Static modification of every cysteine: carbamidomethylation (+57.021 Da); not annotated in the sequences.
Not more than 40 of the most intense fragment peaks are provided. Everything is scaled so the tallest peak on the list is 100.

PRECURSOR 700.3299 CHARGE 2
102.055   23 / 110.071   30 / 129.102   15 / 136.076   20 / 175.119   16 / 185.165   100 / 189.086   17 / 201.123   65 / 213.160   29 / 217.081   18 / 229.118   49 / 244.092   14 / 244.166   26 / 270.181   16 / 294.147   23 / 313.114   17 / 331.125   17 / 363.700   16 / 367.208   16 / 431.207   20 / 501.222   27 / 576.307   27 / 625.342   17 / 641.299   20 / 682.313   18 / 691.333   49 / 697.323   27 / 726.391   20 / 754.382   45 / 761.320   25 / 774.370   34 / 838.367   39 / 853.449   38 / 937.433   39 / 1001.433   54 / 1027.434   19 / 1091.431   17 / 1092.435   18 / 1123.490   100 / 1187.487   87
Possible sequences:
* LVGEYM[+15.9949]DNSSIR, very strong
PTMs: oxidation on M6
Calculated monoisotopic mass: 1398.6449 Da
Backbone bonds with an ion: 7 of 11
Observed mass: 1398.645 Da
Order taken from the database: L1-V2, N8-I11
Matched peaks: a2 185.165, y10 1187.487, y8 1001.433, y6 691.333, y7 838.367, y8-CH4SO 937.433, y7-CH4SO 774.370, b2 213.160, y8²⁺ 501.222, y5 576.307, E immonium 102.055, Y immonium 136.076, b3 270.181, y1 175.119

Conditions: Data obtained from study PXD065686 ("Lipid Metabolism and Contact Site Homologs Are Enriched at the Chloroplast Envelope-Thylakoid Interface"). The analysed material came from Lathyrus oleraceus. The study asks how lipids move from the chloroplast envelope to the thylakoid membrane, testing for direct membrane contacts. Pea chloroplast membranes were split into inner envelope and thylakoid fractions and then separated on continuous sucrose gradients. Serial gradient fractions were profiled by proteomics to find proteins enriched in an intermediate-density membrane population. Sample conditions: material: chloroplast membrane fraction; extract: sucrose gradient membrane fraction, in-gel tryptic digest. Digestion: trypsin. Instrument = Orbitrap Eclipse.